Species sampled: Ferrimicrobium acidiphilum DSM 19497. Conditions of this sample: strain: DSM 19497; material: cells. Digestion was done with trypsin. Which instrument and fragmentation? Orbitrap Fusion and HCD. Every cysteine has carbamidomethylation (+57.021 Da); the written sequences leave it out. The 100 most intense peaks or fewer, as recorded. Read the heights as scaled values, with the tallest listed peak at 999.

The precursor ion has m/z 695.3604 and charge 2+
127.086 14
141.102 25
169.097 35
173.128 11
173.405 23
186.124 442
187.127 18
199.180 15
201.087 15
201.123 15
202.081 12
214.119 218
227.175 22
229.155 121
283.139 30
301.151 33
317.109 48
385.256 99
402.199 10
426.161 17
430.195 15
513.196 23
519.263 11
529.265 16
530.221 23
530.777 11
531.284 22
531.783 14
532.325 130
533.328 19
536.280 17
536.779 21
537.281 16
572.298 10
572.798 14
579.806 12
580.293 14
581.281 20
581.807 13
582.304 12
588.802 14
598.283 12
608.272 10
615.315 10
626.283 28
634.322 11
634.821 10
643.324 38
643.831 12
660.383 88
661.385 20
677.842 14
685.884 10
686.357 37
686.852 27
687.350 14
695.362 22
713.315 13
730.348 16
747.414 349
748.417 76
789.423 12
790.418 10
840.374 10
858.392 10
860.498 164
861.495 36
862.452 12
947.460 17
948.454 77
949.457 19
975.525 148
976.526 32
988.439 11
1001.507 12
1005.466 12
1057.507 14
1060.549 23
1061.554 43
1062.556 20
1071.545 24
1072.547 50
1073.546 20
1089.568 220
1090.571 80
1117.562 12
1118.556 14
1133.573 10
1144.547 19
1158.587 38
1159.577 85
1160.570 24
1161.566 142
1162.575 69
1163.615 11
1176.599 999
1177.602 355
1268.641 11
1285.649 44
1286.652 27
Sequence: NVSNDLSQFRPL
Probability: 0.99
Runners-up: none found
PTMs: none | Formula: C60H96N18O20 | Bonds covered: 9 of 11 | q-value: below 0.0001 | Protein's organism: Ferrimicrobium acidiphilum | Measured neutral mass: 1388.706 Da | Cleavage: one end was not made by the enzyme | Order not fixed by the main ion series: N1-V2, P11-L12
Labelled peaks: 229.16 y2+; 385.26 y3+; 532.33 y4+; 660.38 y5+; 747.41 y6+; 860.50 y7+; 975.53 y8+; 1089.57 y9+; 1176.60 y10+; 588.80 y10++; 214.12 b2+; 301.15 b3+; 530.22 b5+; 858.39 b8+; 1005.47 b9+; 1161.57 b10+; 581.28 b10++; 1072.55 y9-NH3+; 536.28 y9-H2O++; 536.78 y9-NH3++; 1158.59 y10-H2O+; 1159.58 y10-NH3+; 580.29 y10-NH3++; 283.14 b3-H2O+; 513.20 b5-NH3+; 626.28 b6-NH3+; 713.32 b7-NH3+; 988.44 b9-NH3+; 1144.55 b10-NH3+; 186.12 a2+; 1133.57 a10+; 686.36 precursor-H2O++; 695.36 precursor++; 173.13 LS-CO internal; 201.12 LS internal; 202.08 SN internal; 317.11 SND internal; 430.20 SNDL internal; 187.13 a2+ iso1; 533.33 y4+ iso1; 537.28 y9-NH3++ iso1; 661.39 y5+ iso1; 748.42 y6+ iso1; 861.50 y7+ iso1; 976.53 y8+ iso1; 1073.55 y9-NH3+ iso1; 1090.57 y9+ iso1; 1162.58 b10+ iso1; 1177.60 y10+ iso1